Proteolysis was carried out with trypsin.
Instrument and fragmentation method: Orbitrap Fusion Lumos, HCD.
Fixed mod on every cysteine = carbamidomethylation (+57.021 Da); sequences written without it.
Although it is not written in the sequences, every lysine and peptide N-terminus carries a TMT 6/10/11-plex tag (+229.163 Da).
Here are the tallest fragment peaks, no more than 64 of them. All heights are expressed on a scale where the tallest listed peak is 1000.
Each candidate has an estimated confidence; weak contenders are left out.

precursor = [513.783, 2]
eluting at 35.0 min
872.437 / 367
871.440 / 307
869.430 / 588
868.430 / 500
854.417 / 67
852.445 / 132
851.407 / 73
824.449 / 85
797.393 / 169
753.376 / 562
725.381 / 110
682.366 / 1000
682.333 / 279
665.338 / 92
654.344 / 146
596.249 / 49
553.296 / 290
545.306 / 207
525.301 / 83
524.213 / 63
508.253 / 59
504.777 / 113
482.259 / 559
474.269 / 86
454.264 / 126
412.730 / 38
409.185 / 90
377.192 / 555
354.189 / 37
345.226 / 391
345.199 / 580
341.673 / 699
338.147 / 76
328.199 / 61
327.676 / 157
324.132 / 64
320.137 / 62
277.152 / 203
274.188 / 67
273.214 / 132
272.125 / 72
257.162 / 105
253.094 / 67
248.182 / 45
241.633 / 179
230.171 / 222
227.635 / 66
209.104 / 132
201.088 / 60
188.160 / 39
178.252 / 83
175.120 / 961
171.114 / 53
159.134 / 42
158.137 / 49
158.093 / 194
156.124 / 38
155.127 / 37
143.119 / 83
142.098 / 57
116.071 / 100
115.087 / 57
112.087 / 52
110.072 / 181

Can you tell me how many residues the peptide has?
7 residues long.

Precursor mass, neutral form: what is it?
Result 1025.551 Da; calc: (m/z − 1.00728) × 2.

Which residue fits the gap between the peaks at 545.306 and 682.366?
The spacing comes out at 137.060. That corresponds to histidine (H), residue mass 137.059.

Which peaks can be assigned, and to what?
175.120  y1 +R
274.188  y2 +V
345.226  y3 +A
474.269  y4 +E
545.306  y5 +A
682.366  y6 +H
345.199  b1 +D
482.259  b2 +H
553.296  b3 +A
682.333  b4 +E
341.673  b4^2+
753.376  b5 +A
377.192  b5^2+
852.445  b6 +V
158.093  y1-NH3
257.162  y2-NH3
328.199  y3-NH3
665.338  y6-NH3
454.264  a2
525.301  a3
654.344  a4
725.381  a5
824.449  a6
504.777  parent-H2O^2+
143.119  int. AV-CO
171.114  int. AV
201.088  int. AE
209.104  int. HA
272.125  int. AEA
320.137  int. HAE-H2O
338.147  int. HAE
409.185  int. HAEA
110.072  imm(H)
112.087  imm(R-NH3)
230.171  cleaved tag

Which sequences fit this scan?
DHAEAVR
P(correct): 99%

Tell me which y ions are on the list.
y1, y2, y3, y4, y5 and y6.